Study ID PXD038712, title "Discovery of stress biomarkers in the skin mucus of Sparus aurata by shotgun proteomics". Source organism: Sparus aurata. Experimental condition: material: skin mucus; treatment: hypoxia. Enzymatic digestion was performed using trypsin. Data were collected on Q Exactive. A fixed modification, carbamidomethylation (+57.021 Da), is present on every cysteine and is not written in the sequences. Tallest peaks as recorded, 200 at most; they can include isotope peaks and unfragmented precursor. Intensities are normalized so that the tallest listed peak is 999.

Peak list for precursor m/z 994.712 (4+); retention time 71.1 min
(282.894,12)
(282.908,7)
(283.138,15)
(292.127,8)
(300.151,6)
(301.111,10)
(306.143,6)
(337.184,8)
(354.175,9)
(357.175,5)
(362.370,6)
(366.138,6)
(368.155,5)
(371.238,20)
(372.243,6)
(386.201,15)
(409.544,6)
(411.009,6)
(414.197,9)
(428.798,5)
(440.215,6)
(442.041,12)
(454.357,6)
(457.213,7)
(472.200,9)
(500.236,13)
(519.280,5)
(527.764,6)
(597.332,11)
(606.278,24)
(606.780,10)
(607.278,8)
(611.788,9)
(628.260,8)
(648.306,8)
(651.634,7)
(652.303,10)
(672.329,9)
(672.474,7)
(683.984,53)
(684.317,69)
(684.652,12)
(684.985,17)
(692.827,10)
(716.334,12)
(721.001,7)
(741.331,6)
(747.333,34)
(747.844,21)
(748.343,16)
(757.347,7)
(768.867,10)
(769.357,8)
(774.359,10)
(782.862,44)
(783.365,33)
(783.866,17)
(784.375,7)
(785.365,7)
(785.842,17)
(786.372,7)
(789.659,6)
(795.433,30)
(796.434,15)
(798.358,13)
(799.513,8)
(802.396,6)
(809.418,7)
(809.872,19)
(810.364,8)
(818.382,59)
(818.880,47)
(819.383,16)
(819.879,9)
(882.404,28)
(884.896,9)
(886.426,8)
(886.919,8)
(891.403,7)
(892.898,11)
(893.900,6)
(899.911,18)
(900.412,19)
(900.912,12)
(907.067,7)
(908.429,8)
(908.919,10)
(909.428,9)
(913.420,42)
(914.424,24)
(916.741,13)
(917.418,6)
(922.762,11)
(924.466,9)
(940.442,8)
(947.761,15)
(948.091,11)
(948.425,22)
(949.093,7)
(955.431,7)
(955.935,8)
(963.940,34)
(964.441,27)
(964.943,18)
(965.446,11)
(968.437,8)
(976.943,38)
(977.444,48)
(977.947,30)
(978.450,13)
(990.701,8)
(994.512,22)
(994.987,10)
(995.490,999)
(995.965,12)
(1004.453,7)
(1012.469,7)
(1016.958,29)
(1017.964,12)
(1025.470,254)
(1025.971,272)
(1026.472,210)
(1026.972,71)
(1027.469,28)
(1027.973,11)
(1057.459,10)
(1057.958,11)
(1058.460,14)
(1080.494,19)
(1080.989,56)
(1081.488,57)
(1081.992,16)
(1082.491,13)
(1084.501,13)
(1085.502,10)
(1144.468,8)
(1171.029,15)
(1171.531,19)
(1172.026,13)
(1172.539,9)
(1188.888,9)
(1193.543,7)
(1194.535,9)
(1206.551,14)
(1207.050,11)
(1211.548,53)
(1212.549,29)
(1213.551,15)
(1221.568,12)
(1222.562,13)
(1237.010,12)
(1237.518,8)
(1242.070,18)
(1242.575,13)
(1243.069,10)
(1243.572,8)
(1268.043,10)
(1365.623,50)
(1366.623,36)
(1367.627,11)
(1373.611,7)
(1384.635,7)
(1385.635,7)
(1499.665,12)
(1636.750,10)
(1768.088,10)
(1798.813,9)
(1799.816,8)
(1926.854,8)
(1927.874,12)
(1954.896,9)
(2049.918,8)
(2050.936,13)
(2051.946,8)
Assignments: y_3 (371.238) | y_5 (597.332) | y_7 (795.433) | y_8 (924.466) | y_9 (1084.501) | y_10 (1221.568) | y_11 (1384.635) | y_15++ (892.898) | y_17++ (976.943) | y_17+++ (651.634) | y_18 (2049.918) | y_18++ (1025.470) | y_18+++ (683.984) | y_20++ (1171.029) | y_21++ (1206.551) | y_22++ (1242.070) | b_4 (301.111) | b_5 (414.197) | b_7 (648.306) | b_8 (785.365) | b_9 (913.420) | b_9++ (457.213) | b_12 (1211.548) | b_12++ (606.278) | b_14 (1365.623) | b_15++ (747.333) | b_16++ (782.862) | b_17++ (818.382) | b_18 (1798.813) | b_18++ (899.911) | b_19 (1926.854) | b_19++ (963.940) | b_20++ (1012.469) | y_12-NH3++ (741.331) | y_17-NH3++ (968.437) | y_18-NH3++ (1016.958) | y_19-NH3++ (1080.989) | b_11-NH3 (1080.494) | b_12-H2O (1193.543) | b_12-NH3 (1194.535) | b_16-NH3++ (774.359) | b_17-NH3++ (809.872) | b_18-NH3++ (891.403) | b_19-NH3++ (955.431) | a_5 (386.201) | int PGQ (283.138) | int YQ (292.127) | int GEI (300.151) | int AAY (306.143) | int PPAA (337.184) | int PGQA (354.175) | int GGEI (357.175) | int PHHQ (500.236) | int PHHQPS (684.317) | y_3 M+1 (372.243) | b_12++ M+1 (606.780) | b_12++ M+2 (607.278) | b_16++ M+1 (783.365) | b_16++ M+2 (783.866) | b_16++ M+3 (784.375) | b_8 M+1 (786.372) | y_7 M+1 (796.434) | b_17++ M+1 (818.880) | b_17++ M+2 (819.383) | b_17++ M+3 (819.879) | b_18++ M+1 (900.412) | b_18++ M+2 (900.912) | b_9 M+1 (914.424) | b_19-NH3++ M+1 (955.935) | b_19++ M+1 (964.441) | b_19++ M+2 (964.943) | b_19++ M+3 (965.446) | y_17++ M+1 (977.444) | y_17++ M+2 (977.947) | y_17++ M+3 (978.450) | y_18++ M+1 (1025.971) | y_18++ M+2 (1026.472) | y_18++ M+3 (1026.972) | y_19-NH3++ M+1 (1081.488) | y_19-NH3++ M+2 (1081.992) | y_19-NH3++ M+3 (1082.491) | y_9 M+1 (1085.502) | y_20++ M+1 (1171.531) | y_20++ M+2 (1172.026) | y_21++ M+1 (1207.050) | b_12 M+1 (1212.549) | b_12 M+2 (1213.551) | y_10 M+1 (1222.562) | y_22++ M+1 (1242.575) | y_22++ M+2 (1243.069) | y_22++ M+3 (1243.572) | b_14 M+1 (1366.623) | b_14 M+2 (1367.627) | y_11 M+1 (1385.635) | b_18 M+1 (1799.816) | y_18 M+1 (2050.936) | y_18 M+2 (2051.946)
Peptide call: GGGEIPHHQPSNPGQAAYQPPAASQNYHCEPTPEPVR 99%
Modifications: only the fixed ones
Theoretical neutral mass: 3974.8143 Da
Backbone bonds with an ion: 21 of 36
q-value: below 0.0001
Protein match: LIM and SH3 domain protein 1 (LASP1, A0A671W8L0)
Location: 131-167
Organism: Sparus aurata
Neutral mass: 3974.819 Da
Order not shown by the fragments: G1-E4, P6-H7, P10-N12, P13-G14, P21-A22, A23-N26, P31-T32, P33-E34, P35-R37